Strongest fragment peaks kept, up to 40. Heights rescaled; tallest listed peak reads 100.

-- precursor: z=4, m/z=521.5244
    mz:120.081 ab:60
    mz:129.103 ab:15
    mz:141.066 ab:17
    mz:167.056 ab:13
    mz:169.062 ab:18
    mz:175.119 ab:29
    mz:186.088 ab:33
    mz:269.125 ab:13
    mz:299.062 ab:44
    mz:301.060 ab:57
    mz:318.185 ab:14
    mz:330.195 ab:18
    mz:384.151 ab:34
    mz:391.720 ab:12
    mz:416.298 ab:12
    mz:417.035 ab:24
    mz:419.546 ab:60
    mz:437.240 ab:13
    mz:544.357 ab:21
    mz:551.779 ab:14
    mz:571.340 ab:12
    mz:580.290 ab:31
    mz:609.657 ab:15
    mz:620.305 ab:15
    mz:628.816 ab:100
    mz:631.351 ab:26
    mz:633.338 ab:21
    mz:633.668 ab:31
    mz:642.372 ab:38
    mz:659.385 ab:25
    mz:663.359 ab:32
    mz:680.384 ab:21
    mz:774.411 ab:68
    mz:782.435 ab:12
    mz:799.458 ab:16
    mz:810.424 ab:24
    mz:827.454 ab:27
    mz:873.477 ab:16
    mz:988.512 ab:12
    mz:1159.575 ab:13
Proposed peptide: ANAGRPLFPGNDVDDQLKR [high]
Modified residues: none | Monoisotopic mass: 2082.0606 Da | Error: +3.8 ppm | Matched intensity: 74% | Bond coverage: 13 of 18 | Protein match: Cyclin-dependent kinase 5 (CDK5, Q00535) | Residues whose order the peaks leave open: A1-N2, G4-L7, L17-K18
Assigned peaks: [(628.816, "y11(2+)"), (774.411, "y6"), (120.081, "immonium F"), (419.546, "y11(3+)"), (384.151, "int. PGND"), (186.088, "b2"), (663.359, "b7-17"), (580.290, "y10(2+)"), (633.668, "y17(3+) 13C"), (175.119, "y1"), (827.454, "b8"), (659.385, "y5"), (810.424, "b8-17"), (544.357, "y4"), (633.338, "y17(3+)"), (680.384, "b7"), (330.195, "y5(2+)"), (169.062, "b2-17"), (873.477, "y7"), (799.458, "a8"), (620.305, "y11-17(2+)"), (609.657, "y16(3+)"), (551.779, "y9(2+)"), (269.125, "int. PGN"), (1159.575, "y10"), (437.240, "y7(2+)"), (416.298, "y3"), (988.512, "y8")]

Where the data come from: The sample under study is from Homo sapiens. Frag. method: HCD.